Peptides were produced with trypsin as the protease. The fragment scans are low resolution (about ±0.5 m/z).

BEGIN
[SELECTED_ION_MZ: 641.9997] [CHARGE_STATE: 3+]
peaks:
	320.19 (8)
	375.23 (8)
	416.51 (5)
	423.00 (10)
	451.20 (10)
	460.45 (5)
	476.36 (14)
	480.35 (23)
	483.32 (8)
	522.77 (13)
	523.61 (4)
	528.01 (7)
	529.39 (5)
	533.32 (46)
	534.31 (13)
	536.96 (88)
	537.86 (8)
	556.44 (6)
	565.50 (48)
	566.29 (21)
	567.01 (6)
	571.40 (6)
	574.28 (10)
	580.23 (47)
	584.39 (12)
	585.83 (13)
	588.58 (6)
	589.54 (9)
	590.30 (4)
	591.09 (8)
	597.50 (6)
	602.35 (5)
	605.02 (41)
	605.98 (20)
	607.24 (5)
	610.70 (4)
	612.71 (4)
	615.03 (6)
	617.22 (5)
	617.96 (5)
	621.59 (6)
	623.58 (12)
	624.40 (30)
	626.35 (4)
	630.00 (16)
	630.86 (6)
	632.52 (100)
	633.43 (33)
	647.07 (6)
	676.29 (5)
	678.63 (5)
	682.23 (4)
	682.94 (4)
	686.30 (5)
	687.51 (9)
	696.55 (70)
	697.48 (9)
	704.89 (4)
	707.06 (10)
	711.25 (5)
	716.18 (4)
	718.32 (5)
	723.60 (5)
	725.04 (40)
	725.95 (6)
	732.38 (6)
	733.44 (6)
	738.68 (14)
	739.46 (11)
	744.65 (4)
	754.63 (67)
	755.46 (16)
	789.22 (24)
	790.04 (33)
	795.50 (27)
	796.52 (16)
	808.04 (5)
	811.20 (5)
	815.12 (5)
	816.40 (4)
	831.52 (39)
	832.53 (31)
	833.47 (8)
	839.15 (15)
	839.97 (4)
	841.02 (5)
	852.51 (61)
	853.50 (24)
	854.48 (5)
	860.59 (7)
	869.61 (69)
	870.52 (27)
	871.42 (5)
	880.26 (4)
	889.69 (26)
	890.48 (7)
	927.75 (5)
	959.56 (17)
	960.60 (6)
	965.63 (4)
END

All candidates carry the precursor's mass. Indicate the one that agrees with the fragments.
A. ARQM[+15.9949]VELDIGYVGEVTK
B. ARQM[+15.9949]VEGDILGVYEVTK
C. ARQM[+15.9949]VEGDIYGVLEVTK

Answer: A
Count of matched b and y ions: 21 for A, 12 for B and 10 for C.

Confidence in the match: secure
Assignments:
423.00 b7²⁺
476.36 y4
480.35 b8²⁺
483.32 y9²⁺
533.32 y5
534.31 y5 iso1
536.96 b9²⁺
565.50 b10²⁺
584.39 b5-H2O
602.35 b5
632.52 y6
633.43 y6 iso1
687.51 b12-H2O²⁺
696.55 b12²⁺
725.04 b13²⁺
795.50 y7
796.52 y7 iso1
839.15 b15²⁺
852.51 y8
853.50 y8 iso1
889.69 b16²⁺
959.56 b8
960.60 b8 iso1
965.63 y9